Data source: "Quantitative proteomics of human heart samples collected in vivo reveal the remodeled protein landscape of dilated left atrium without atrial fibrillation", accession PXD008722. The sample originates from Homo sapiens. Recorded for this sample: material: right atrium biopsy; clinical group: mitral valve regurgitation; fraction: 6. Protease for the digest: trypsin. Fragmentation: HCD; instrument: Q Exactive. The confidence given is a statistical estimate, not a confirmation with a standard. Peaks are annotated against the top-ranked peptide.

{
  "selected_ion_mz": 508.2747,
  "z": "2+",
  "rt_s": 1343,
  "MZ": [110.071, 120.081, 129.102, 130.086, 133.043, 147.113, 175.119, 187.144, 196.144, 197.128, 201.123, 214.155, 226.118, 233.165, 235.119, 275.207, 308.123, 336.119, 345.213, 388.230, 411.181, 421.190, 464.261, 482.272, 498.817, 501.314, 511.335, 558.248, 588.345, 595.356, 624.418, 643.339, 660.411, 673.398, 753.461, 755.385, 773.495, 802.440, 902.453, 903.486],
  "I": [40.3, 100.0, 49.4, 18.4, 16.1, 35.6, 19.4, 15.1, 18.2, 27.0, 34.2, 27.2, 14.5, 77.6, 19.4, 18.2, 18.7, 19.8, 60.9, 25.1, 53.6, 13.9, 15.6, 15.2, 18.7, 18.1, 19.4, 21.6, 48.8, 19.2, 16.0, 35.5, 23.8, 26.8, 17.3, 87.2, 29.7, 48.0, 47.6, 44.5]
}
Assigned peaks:
m/z 147.11: y1+
m/z 345.21: y3+
m/z 482.27: y4+
m/z 595.36: y5+
m/z 755.39: y6+
m/z 902.45: y7+
m/z 421.19: b3+
m/z 129.10: y1-H2O+
m/z 130.09: y1-NH3+
m/z 464.26: y4-H2O+
m/z 233.17: a2+
m/z 235.12: internal HP
m/z 411.18: internal C[Carbamidomethyl]LH
m/z 558.25: internal FC[Carbamidomethyl]LH
m/z 110.07: imm(H)
m/z 120.08: imm(F)
m/z 133.04: imm(C(cam))
Assignment: LFC[Carbamidomethyl]LHPTK 99%
Formula: C47H74N12O11S; Mass error: +2.7 ppm; Explained intensity: 54%; Protein match: Ubiquitin carboxyl-terminal hydrolase 47 (USP47, Q96K76); Protein positions: 611-618; Organism: Homo sapiens; Precursor neutral mass: 1014.535 Da